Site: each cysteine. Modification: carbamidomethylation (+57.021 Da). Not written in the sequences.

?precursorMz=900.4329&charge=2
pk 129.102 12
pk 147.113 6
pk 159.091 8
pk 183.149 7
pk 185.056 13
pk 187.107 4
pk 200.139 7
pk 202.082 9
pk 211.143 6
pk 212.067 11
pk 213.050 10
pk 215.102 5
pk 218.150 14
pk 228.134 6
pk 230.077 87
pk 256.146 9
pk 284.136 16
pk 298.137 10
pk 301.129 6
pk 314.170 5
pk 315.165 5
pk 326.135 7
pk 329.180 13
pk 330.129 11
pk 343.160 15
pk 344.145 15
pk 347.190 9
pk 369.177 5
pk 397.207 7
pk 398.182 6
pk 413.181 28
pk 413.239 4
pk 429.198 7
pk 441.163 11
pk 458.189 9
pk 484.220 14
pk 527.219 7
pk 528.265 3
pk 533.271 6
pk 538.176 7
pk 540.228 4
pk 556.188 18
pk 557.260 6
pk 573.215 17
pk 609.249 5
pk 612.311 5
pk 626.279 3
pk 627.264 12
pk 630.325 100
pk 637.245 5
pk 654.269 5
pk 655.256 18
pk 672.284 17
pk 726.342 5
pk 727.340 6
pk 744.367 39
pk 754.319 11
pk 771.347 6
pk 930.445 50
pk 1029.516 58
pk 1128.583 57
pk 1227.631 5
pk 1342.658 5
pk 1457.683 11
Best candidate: DNLDDVVVWNPWEAK
Conf.: 0.99
Modified residues: none | Chemical formula: C82H118N20O26 | Monoisotopic mass: 1798.8526 Da | Cleavages seen: 13 of 14 | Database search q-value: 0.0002 | Source protein: Glucose-6-phosphate 1-epimerase (BJF96_g875, A0A2J8CG82) | Organism: Verticillium dahliae | Precursor neutral mass: 1798.851 Da | Order not shown by the fragments: D1-N2
Fragment ions:
pk 129.102 12 <y(1)-H2O>
pk 147.113 6 <y(1)>
pk 159.091 8 <immonium W>
pk 183.149 7 <none>
pk 185.056 13 <none>
pk 187.107 4 <internal DV-CO>
pk 200.139 7 <y(2)-H2O>
pk 202.082 9 <a(2)>
pk 211.143 6 <none>
pk 212.067 11 <b(2)-H2O>
pk 213.050 10 <b(2)-NH3>
pk 215.102 5 <internal DV>
pk 218.150 14 <y(2)>
pk 228.134 6 <internal NL>
pk 230.077 87 <b(2)>
pk 256.146 9 <none>
pk 284.136 16 <none>
pk 298.137 10 <none>
pk 301.129 6 <internal WN>
pk 314.170 5 <internal DVV>
pk 315.165 5 <a(3)>
pk 326.135 7 <b(3)-NH3>
pk 329.180 13 <y(3)-H2O>
pk 330.129 11 <internal DDV>
pk 343.160 15 <b(3)>
pk 344.145 15 <internal LDD>
pk 347.190 9 <y(3)>
pk 369.177 5 <none>
pk 397.207 7 <none>
pk 398.182 6 <internal WNP>
pk 413.181 28 <internal PWE>
pk 413.239 4 <internal DVVV>
pk 429.198 7 <internal DDVV>
pk 441.163 11 <b(4)-NH3>
pk 458.189 9 <b(4)>
pk 484.220 14 <internal PWEA>
pk 527.219 7 <none>
pk 528.265 3 <none>
pk 533.271 6 <y(4)>
pk 538.176 7 <none>
pk 540.228 4 <none>
pk 556.188 18 <b(5)-NH3>
pk 557.260 6 <none>
pk 573.215 17 <b(5)>
pk 609.249 5 <none>
pk 612.311 5 <y(5)-H2O>
pk 626.279 3 <none>
pk 627.264 12 <none>
pk 630.325 100 <y(5)>
pk 637.245 5 <none>
pk 654.269 5 <b(6)-H2O>
pk 655.256 18 <b(6)-NH3>
pk 672.284 17 <b(6)>
pk 726.342 5 <none>
pk 727.340 6 <y(6)-NH3>
pk 744.367 39 <y(6)>
pk 754.319 11 <b(7)-NH3>
pk 771.347 6 <b(7)>
pk 930.445 50 <y(7)>
pk 1029.516 58 <y(8)>
pk 1128.583 57 <y(9)>
pk 1227.631 5 <none>
pk 1342.658 5 <none>
pk 1457.683 11 <none>

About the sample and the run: The analysed material came from Verticillium dahliae JR2. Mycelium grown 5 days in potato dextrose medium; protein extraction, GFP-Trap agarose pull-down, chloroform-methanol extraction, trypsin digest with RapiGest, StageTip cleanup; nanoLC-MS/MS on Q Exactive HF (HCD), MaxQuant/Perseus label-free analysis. Protease for the digest: trypsin. Source instrument: Q Exactive HF. Fragment m/z values are singly charged equivalents where a charge could be assigned, and as recorded otherwise.